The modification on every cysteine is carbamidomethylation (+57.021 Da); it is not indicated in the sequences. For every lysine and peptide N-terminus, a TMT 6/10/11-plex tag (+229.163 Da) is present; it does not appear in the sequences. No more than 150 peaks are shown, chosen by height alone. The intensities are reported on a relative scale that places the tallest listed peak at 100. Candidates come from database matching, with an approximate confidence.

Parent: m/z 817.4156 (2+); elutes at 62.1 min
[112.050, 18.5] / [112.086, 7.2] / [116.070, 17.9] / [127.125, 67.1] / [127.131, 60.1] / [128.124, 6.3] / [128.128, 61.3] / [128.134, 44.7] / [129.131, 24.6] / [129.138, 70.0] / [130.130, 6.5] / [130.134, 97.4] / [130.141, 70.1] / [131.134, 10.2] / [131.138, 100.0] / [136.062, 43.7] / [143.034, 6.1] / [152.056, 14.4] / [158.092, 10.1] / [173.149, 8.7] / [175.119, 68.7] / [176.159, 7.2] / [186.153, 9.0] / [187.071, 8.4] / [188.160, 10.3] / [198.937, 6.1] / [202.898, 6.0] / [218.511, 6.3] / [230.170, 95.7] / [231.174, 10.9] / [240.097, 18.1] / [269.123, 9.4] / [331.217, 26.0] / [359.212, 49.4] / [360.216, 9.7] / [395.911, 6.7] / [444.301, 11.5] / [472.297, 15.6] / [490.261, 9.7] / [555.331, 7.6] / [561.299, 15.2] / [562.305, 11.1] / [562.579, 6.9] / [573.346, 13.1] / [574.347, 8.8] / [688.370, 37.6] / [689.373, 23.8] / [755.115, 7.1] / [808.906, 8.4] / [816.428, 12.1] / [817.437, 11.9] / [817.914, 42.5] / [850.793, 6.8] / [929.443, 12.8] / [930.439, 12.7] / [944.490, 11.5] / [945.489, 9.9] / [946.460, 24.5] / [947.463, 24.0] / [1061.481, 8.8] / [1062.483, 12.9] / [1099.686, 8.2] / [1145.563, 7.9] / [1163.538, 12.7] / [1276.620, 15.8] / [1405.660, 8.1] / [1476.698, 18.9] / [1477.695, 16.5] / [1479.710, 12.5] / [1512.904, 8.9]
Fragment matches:
175.12,y1 +R
490.26,y4 +SVE
561.30,y5 +A
946.46,y8 +QQE
1061.48,y9 +N[Deamidated]
359.21,b1 +E
472.30,b2 +L
573.35,b3 +T
688.37,b4 +N[Deamidated]
944.49,b6 +QQ
158.09,y1-NH3
555.33,b3-H2O
331.22,a1
444.30,a2
808.91,parent-NH3(2+)
112.09,imm R-NH3
230.17,tag ion
127.13,tag reporter
127.13,tag reporter
128.12,tag reporter
128.13,tag reporter
128.13,tag reporter
129.13,tag reporter
129.14,tag reporter
130.13,tag reporter
130.13,tag reporter
130.14,tag reporter
131.13,tag reporter
131.14,tag reporter
231.17,tag ion iso1
360.22,b1 iso1
562.31,y5 iso1
574.35,b3 iso1
689.37,b4 iso1
945.49,b6 iso1
947.46,y8 iso1
Top hit: ELTN[Deamidated]QQEASVER
Probability correct: 99%
PTMs: deamidation on N4 | Error: +0.5 ppm | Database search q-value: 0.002 | Source protein: Dynactin subunit 1 (DCTN1, Q14203) | Taxon: Homo sapiens | Neutral mass: 1632.817 Da

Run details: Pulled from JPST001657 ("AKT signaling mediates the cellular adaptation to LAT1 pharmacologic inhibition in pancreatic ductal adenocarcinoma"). Material from Homo sapiens was analysed. Sample details: strain: MIA PaCa-2; material: cells. Digest: trypsin. Mass spectrometer used: Q Exactive.